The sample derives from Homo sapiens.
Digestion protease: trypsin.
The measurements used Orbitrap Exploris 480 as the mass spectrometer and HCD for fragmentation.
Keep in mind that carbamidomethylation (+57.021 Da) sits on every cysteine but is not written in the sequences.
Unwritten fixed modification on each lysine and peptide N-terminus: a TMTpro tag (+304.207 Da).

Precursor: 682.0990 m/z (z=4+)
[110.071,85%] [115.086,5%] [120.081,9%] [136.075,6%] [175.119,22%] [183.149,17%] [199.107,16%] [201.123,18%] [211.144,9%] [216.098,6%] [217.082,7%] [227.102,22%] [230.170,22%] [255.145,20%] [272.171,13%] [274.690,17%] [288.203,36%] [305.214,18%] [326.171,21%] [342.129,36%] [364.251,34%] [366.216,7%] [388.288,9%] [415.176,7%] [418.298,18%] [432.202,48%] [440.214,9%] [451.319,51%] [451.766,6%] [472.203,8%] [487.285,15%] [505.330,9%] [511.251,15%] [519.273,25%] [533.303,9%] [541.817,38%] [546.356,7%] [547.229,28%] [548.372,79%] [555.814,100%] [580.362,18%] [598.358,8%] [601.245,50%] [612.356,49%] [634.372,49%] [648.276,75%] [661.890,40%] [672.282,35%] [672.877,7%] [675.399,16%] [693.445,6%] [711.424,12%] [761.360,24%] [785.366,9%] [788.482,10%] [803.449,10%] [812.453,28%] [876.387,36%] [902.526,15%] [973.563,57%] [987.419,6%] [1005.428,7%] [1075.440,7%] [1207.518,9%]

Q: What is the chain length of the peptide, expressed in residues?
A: Residue count: 21.

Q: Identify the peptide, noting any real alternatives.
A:
1) LQELNAHIVVSDPEDITDCPR | 0.99

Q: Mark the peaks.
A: immonium H (110.071), y1 (175.119), internal PE-CO (199.107), internal TD (217.082), internal PE (227.102), y2-NH3 (255.145), y2 (272.171), cleaved tag (305.214), internal DPE (342.129), y3-NH3 (415.176), b1 (418.298), y3 (432.202), b2 (546.356), y4 (547.229), b7^2 (555.814), b8^2 (612.356), y5 (648.276), b9^2 (661.890), b3 (675.399), b10^2 (711.424), y6 (761.360), b4 (788.482), b12-H2O^2 (803.449), b12^2 (812.453), y7 (876.387), b5 (902.526), b6 (973.563), y8-H2O (987.419), y8 (1005.428)

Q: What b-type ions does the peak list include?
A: b1, b2, b3, b4, b5, b6, b7, b8, b9, b10 and b12.